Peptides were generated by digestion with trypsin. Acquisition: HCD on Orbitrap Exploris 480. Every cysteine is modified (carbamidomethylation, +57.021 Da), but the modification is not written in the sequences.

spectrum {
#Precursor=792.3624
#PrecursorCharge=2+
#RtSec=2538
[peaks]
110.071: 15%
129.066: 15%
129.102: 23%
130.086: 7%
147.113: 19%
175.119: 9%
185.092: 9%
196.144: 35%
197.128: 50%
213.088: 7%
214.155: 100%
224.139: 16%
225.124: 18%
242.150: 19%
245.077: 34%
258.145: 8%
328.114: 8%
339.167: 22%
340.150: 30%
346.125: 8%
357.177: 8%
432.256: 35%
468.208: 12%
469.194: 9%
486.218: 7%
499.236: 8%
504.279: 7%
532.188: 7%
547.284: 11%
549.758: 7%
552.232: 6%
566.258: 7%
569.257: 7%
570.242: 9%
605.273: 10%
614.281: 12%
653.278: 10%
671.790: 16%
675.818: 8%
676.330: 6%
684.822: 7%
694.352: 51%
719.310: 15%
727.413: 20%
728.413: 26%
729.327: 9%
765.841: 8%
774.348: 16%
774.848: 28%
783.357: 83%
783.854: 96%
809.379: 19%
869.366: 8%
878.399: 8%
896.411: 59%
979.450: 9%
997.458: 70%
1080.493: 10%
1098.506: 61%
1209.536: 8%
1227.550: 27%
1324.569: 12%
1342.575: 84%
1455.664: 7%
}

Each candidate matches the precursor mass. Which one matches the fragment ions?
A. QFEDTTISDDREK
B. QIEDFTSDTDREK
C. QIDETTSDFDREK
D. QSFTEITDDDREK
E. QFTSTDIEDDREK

Candidate C, QIDETTSDFDREK.

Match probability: 99%
Marked peaks: y1+ = 147.113, y3+ = 432.256, y4+ = 547.284, y5+ = 694.352, y6+ = 809.379, y7+ = 896.411, y8+ = 997.458, y8++ = 499.236, y9+ = 1098.506, y9++ = 549.758, y10+ = 1227.550, y10++ = 614.281, y11+ = 1342.575, y11++ = 671.790, y12+ = 1455.664, b2+ = 242.150, b3+ = 357.177, b4+ = 486.218, b12++ = 719.310, y1-H2O+ = 129.102, y1-NH3+ = 130.086, y2-H2O+ = 258.145, y7-H2O+ = 878.399, y8-H2O+ = 979.450, y9-H2O+ = 1080.493, y10-H2O+ = 1209.536, y10-H2O++ = 605.273, y11-H2O+ = 1324.569, b2-H2O+ = 224.139, b2-NH3+ = 225.124, b3-H2O+ = 339.167, b3-NH3+ = 340.150, b4-H2O+ = 468.208, b4-NH3+ = 469.194, b5-H2O+ = 569.257, b5-NH3+ = 570.242, a2+ = 214.155, precursor-H2O++ = 783.357, precursor-NH3++ = 783.854, internal-DE = 245.077, internal-DET-H2O = 328.114, internal-DET = 346.125